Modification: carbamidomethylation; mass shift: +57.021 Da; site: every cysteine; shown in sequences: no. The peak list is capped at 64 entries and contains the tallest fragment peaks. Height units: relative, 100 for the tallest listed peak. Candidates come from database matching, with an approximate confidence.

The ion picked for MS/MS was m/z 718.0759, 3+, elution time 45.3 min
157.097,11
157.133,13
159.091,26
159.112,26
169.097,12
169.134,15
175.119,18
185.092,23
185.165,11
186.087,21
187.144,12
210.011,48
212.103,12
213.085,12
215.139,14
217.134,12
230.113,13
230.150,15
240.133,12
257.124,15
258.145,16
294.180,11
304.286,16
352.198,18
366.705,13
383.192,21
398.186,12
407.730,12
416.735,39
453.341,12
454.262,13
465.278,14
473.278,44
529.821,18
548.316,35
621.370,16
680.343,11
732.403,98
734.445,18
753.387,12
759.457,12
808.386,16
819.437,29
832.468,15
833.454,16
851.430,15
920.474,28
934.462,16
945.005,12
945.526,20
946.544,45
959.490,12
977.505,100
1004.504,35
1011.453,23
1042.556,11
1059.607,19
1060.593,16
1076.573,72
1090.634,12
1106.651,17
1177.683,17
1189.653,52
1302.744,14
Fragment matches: y1 +R = 175.12 | y4 +PLY = 548.32 | y6 +PS = 732.40 | y6^2 = 366.71 | y7 +S = 819.44 | y8 +T = 920.47 | y9 +G = 977.51 | y10 +V = 1076.57 | y11 +L = 1189.65 | y12 +L = 1302.74 | b2 +QT = 230.11 | y9-H2O = 959.49 | b2-H2O = 212.10 | b2-NH3 = 213.09 | b4-NH3 = 383.19 | b8-H2O = 832.47 | b8-NH3 = 833.45 | b8-H2O^2 = 416.74 | b9-NH3 = 946.54 | b9-H2O^2 = 473.28 | b10-NH3 = 1059.61 | b10-H2O^2 = 529.82 | int. GV = 157.10 | int. SP = 185.09 | int. TL-CO = 187.14 | int. TL = 215.14 | int. VGT-H2O = 240.13 | int. VGT = 258.15 | int. LTH = 352.20 | int. LTHL = 465.28
Proposed sequence: QTLGVLTHLLVGTSPSPLYR, 99%
Precursor mass error: +0.3 ppm
Explained intensity: 60%
Backbone bonds with an ion: 10 of 19
From protein: Peptidase M16 inactive domain-containing protein (TGGT1_227948, S7W5W7)
Residues: 535-554
Observed mass: 2151.206 Da
Order not fixed by the main ion series: Q1-T2, L3-H8, P15-S16, P17-Y19

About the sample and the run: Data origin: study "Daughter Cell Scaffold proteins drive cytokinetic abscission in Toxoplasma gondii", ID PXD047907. Sample from Toxoplasma gondii GT1. Proteolytic enzyme: trypsin. Instrument used: Q Exactive.